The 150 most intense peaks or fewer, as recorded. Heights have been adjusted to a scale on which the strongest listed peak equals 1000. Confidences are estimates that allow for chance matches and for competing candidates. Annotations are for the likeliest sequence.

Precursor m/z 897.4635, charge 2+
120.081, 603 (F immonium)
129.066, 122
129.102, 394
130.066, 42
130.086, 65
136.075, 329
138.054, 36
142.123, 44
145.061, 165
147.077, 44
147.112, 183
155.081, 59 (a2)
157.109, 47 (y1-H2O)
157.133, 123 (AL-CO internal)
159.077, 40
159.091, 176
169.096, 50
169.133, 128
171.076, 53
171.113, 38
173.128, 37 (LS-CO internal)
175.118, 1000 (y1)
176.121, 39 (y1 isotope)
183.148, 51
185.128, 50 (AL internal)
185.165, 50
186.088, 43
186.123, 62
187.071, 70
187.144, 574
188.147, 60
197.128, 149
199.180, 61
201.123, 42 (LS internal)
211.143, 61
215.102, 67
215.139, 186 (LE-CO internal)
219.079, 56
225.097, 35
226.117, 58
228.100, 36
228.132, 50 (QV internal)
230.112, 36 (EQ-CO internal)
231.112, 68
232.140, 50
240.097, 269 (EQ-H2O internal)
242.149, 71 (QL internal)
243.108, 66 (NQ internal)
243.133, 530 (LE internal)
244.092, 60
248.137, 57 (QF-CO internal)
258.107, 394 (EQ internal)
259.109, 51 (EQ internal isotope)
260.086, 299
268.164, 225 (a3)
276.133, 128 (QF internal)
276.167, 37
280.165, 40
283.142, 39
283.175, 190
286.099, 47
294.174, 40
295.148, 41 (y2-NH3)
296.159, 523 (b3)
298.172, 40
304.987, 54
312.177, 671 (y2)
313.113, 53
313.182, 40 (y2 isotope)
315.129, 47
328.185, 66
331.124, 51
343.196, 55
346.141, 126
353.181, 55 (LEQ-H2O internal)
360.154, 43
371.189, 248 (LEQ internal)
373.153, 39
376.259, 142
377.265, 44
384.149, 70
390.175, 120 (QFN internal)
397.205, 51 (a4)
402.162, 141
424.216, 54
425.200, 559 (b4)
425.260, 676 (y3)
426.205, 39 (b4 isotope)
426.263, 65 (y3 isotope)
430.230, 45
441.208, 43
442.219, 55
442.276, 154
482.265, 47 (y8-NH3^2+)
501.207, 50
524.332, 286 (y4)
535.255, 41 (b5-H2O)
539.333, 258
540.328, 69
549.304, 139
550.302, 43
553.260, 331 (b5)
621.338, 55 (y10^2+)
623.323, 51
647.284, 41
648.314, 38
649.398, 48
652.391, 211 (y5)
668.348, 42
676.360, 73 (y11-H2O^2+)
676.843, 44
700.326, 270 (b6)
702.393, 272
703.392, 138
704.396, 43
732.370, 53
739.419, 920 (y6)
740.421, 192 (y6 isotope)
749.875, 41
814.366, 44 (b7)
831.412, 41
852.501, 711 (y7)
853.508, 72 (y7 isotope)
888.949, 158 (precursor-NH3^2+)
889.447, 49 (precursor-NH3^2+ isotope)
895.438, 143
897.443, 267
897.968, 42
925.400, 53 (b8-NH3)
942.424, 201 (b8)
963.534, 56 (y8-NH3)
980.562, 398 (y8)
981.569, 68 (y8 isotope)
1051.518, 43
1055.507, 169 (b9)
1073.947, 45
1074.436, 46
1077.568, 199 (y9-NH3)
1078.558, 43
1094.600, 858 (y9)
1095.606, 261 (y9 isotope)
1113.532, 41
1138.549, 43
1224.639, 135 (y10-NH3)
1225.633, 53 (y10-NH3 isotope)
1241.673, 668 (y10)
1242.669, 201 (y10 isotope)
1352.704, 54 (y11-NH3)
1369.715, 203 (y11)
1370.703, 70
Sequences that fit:
- (-17.03)-QALEQFNQLSQVLHR (prob. 0.99)
Modifications: cyclisation to pyroglutamate on the N-terminus
Explained intensity: 65%
Backbone bonds with an ion: 12 of 14
From protein: Anaphase-promoting complex subunit 2 (Anapc2, Q8BZQ7)
Location: 250-264
Organism: Mus musculus
Precursor neutral mass: 1792.912 Da
Order taken from the database: Q1-L3

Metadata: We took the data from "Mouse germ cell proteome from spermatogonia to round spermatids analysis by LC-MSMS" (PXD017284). Material from Mus musculus was analysed. Recorded for this sample: material: male germ cells; fraction: fraction 4. The digestion used trypsin. Precursors were fragmented using HCD; instrument: Q Exactive HF.